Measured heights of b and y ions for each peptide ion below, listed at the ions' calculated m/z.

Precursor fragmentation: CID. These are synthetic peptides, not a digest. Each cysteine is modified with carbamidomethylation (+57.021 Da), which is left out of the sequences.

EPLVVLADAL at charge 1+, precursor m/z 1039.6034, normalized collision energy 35
908.509 999 "b9+";
837.472 320 "b8+";
722.445 290 "b7+";
651.408 150 "b6+";
538.324 70 "b5+";
601.356 50 "y6+";
910.561 30 "y9+";
439.255 20 "b4+";
502.287 20 "y5+";
700.424 20 "y7+"

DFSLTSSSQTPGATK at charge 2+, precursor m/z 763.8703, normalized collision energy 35
473.272 999 "y5+";
1054.469 789 "b10+";
963.474 440 "y10+";
1064.522 380 "y11+";
574.320 360 "y6+";
789.410 330 "y8+";
632.823 250 "y13++";
876.442 220 "y9+";
702.378 180 "y7+";
953.421 160 "b9+";
1279.580 160 "b13+";
564.266 140 "b5+";
738.330 110 "b7+";
651.298 100 "b6+";
589.307 80 "y12++";
1380.628 80 "b14+";
825.362 70 "b8+";
248.160 60 "y2+";
350.135 40 "b3+";
376.219 40 "y4+";
1177.606 40 "y12+";
1264.638 40 "y13+";
263.103 30 "b2+";
463.219 30 "b4+";
706.357 30 "y14++";
319.198 20 "y3+";
395.209 20 "y8++";
532.765 20 "y11++";
1151.521 20 "b11+";
1208.543 10 "b12+"

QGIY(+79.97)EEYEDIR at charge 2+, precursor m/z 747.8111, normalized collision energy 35
695.336 999 "y5+";
288.203 639 "y2+";
824.378 589 "y6+";
532.273 579 "y4+";
953.421 490 "y7+";
655.271 400 "y9++";
403.230 350 "y3+";
1196.451 330 "y8+";
683.782 260 "y10++";
1207.419 250 "b9+";
598.729 190 "y8++";
1320.503 80 "b10+";
963.350 60 "b7+";
671.244 50 "b5+";
800.286 50 "b6+";
542.201 40 "b4+";
1092.392 40 "b8+";
1309.535 40 "y9+";
299.171 30 "b3+";
348.172 20 "y5++";
1366.556 20 "y10+";
477.214 10 "y7++"

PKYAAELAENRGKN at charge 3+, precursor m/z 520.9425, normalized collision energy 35
668.336 999 "y12++";
714.883 380 "b13++";
660.335 180 "b6+";
732.384 170 "y13++";
586.805 100 "y11++";
650.836 100 "b12++";
226.155 90 "b2+";
588.321 70 "y5+";
717.364 60 "y6+";
389.218 50 "b3+";
451.246 50 "y8++";
551.286 50 "y10++";
788.401 50 "y7+";
460.255 30 "b4+";
474.278 30 "y4+";
487.253 30 "b9++";
622.325 30 "b11++";
773.419 30 "b7+";
294.664 20 "y5++";
387.213 20 "b7++";
394.704 20 "y7++";
422.732 20 "b8++";
531.293 20 "b5+";
844.456 20 "b8+";
973.499 20 "b9+";
261.156 10 "y2+";
544.275 10 "b10++";
901.485 10 "y8+"

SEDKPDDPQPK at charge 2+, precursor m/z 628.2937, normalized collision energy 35
469.277 999 "y4+";
787.310 919 "b7+";
796.384 230 "y7+";
244.166 180 "y2+";
520.256 100 "y9++";
584.304 80 "y5+";
672.284 70 "b6+";
462.743 60 "y8++";
1012.422 60 "b9+";
442.685 30 "b8++";
460.204 30 "b4+";
217.082 20 "b2+";
332.109 20 "b3+";
584.778 20 "y10++";
699.331 20 "y6+";
555.241 10 "b10++";
557.257 10 "b5+"

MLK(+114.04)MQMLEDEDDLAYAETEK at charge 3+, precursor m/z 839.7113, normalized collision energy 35
740.346 999 "y6+";
811.383 719 "y7+";
577.283 370 "y5+";
889.394 270 "b14++";
797.333 200 "b12++";
970.926 170 "b15++";
506.246 160 "y4+";
746.369 160 "b5+";
990.493 160 "b7+";
877.409 140 "b6+";
618.310 130 "b4+";
924.467 130 "y8+";
1070.965 130 "b17++";
1154.521 130 "y10+";
487.270 120 "b3+";
1039.494 120 "y9+";
377.203 110 "y3+";
1119.536 110 "b8+";
1137.001 80 "y18++";
764.320 70 "y13++";
820.862 70 "y14++";
853.875 70 "b13++";
886.383 70 "y15++";
1006.444 60 "b16++";
1015.932 60 "y17++";
1398.591 60 "y12+";
373.688 50 "b5++";
682.306 50 "b10++";
560.272 40 "b8++";
699.799 40 "y12++";
950.412 40 "y16++";
1121.489 40 "b18++";
1283.564 40 "y11+";
617.785 30 "b9++";
1193.543 30 "y19++";
1234.563 30 "b9+";
495.750 20 "b7++";
1186.010 20 "b19++";
1363.605 20 "b10+";
1527.633 20 "y13+";
245.132 10 "b2+";
276.155 10 "y2+"

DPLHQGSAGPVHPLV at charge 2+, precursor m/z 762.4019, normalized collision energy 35
704.888 999 "y14++";
599.820 190 "y12++";
703.862 170 "b14++";
1196.581 160 "b12+";
933.515 100 "y10+";
598.794 80 "b12++";
718.425 80 "y7+";
328.223 70 "y3+";
591.289 70 "b5+";
1059.522 70 "b11+";
661.403 60 "y6+";
863.401 50 "b9+";
463.230 40 "b4+";
656.362 40 "y13++";
1061.574 40 "y11+";
465.282 30 "y4+";
647.320 30 "b13++";
789.462 30 "y8+";
806.379 30 "b8+";
1198.633 30 "y12+";
648.310 20 "b6+";
735.342 20 "b7+";
876.494 20 "y9+";
326.171 10 "b3+"

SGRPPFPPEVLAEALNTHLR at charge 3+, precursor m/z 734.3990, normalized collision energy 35
724.880 999 "b14++";
532.780 809 "b10++";
640.353 789 "y5+";
953.516 749 "y8+";
589.322 739 "b11++";
689.362 679 "b13++";
951.018 659 "y17++";
642.336 649 "b6+";
824.474 629 "y7+";
753.437 609 "y6+";
1024.553 579 "y9+";
624.840 559 "b12++";
781.422 500 "b15++";
780.431 430 "y14++";
1014.039 400 "b19++";
526.310 310 "y4+";
1064.552 280 "b10+";
425.262 230 "y3+";
965.484 190 "b9+";
569.322 180 "y10++";
888.968 170 "b17++";
483.246 160 "b9++";
957.497 160 "b18++";
1137.637 160 "y10+";
838.444 150 "b16++";
301.162 120 "b3+";
618.857 110 "y11++";
1177.636 110 "b11+";
288.203 100 "y2+";
412.741 100 "y7++";
512.780 100 "y9++";
1248.674 80 "b12+";
370.198 70 "b7++";
377.222 50 "y6++";
477.262 50 "y8++";
1377.716 50 "b13+";
418.724 40 "b8++";
683.378 40 "y12++";
1029.068 40 "y18++";
1236.706 40 "y11+";
1448.753 40 "b14+";
495.267 30 "b5+";
739.389 30 "b7+";
320.680 20 "y5++";
398.215 20 "b4+";
836.441 20 "b8+";
902.491 20 "y16++";
1462.801 20 "y13+";
321.672 10 "b6++";
1365.749 10 "y12+"

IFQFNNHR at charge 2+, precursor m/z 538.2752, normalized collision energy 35
481.733 999 "y7++";
687.332 869 "y5+";
815.391 739 "y6+";
408.199 569 "y6++";
389.218 230 "b3+";
261.160 190 "b2+";
312.178 120 "y2+";
426.221 120 "y3+";
901.432 100 "b7+";
175.119 90 "y1+";
962.459 40 "y7+";
764.373 30 "b6+";
650.330 20 "b5+";
344.170 10 "y5++";
451.219 10 "b7++"

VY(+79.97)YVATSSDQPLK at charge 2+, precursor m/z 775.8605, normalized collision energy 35
946.484 999 "y9+";
875.447 889 "y8+";
605.237 629 "b4+";
506.169 519 "b3+";
676.274 450 "b5+";
1208.616 320 "y11+";
357.250 310 "y3+";
343.105 290 "b2+";
1045.552 290 "y10+";
687.367 250 "y6+";
1194.471 240 "b10+";
485.308 110 "y4+";
600.335 100 "y5+";
1404.608 90 "b12+";
1066.413 80 "b9+";
864.354 60 "b7+";
726.326 40 "y12++";
344.187 30 "y6++";
951.386 20 "b8+";
260.197 10 "y2+"

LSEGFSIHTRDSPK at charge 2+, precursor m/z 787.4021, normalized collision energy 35
1243.607 999 "b11+";
840.432 959 "y7+";
622.823 869 "y11++";
1244.638 549 "y11+";
687.344 519 "y12++";
1330.639 519 "b12+";
1040.548 509 "y9+";
703.373 490 "y6+";
331.198 390 "y3+";
730.860 370 "y13++";
953.516 320 "y8+";
665.823 250 "b12++";
871.431 230 "b8+";
602.326 220 "y5+";
714.349 200 "b13++";
1128.580 140 "b10+";
520.778 130 "y9++";
244.166 120 "y2+";
594.312 120 "y10++";
972.479 110 "b9+";
734.372 90 "b7+";
420.720 80 "y7++";
534.256 70 "b5+";
1187.617 70 "y10+";
621.288 50 "b6+";
387.187 30 "b4+";
446.225 30 "y4+";
1373.681 20 "y12+";
486.743 10 "b9++";
1427.691 10 "b13+"

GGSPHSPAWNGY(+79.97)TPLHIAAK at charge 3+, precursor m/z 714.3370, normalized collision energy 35
749.467 999 "y7+";
696.772 982 "b13++";
575.786 693 "y10++";
850.515 660 "y8+";
809.893 612 "y14++";
853.409 435 "y15++";
632.808 419 "y11++";
962.431 419 "b18++";
870.370 403 "b16++";
877.395 387 "b9+";
691.316 322 "b8+";
926.912 322 "b17++";
970.464 306 "y17++";
1150.566 306 "y10+";
991.438 290 "b10+";
539.330 258 "y5+";
646.248 258 "b12++";
801.840 258 "b15++";
921.938 258 "y16++";
402.271 242 "y4+";
523.226 226 "b6+";
997.949 226 "b19++";
425.761 209 "y8++";
375.237 177 "y7++";
652.414 177 "y6+";
1093.544 177 "y9+";
289.187 161 "y3+";
547.276 145 "y9++";
436.194 113 "b5+";
496.223 113 "b10++";
725.848 113 "y12++";
745.298 97 "b14++";
620.279 81 "b7+";
761.366 81 "y13++";
1264.609 81 "y11+";
1291.489 81 "b12+";
439.201 64 "b9++";
524.733 64 "b11++";
1048.459 64 "b11+";
218.150 32 "y2+";
262.117 32 "b6++";
270.169 32 "y5++";
299.135 32 "b4+";
1392.537 32 "b13+";
326.711 16 "y6++";
1013.980 16 "y18++";
1042.491 16 "y19++"

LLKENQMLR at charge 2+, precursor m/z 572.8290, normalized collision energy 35
459.745 999 "y7++";
790.388 420 "y6+";
516.287 230 "y8++";
918.483 230 "y7+";
661.345 210 "y5+";
484.313 90 "b4+";
547.302 40 "y4+";
970.539 40 "b8+";
175.119 30 "y1+";
227.175 30 "b2+";
419.243 30 "y3+";
242.660 20 "b4++";
288.203 20 "y2+";
355.270 20 "b3+";
726.414 20 "b6+";
485.773 10 "b8++";
598.356 10 "b5+";
857.455 10 "b7+"

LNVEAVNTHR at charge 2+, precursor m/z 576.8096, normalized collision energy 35
826.417 999 "y7+";
697.374 859 "y6+";
527.282 699 "b5+";
463.246 669 "y8++";
626.351 619 "b6+";
228.134 470 "b2+";
925.485 460 "y8+";
520.268 380 "y9++";
413.226 210 "y3+";
327.203 170 "b3+";
456.245 120 "b4+";
978.500 120 "b9+";
312.178 100 "y2+";
175.119 40 "y1+";
349.191 40 "y6++";
841.441 40 "b8+";
740.394 30 "b7+";
1039.528 10 "y9+"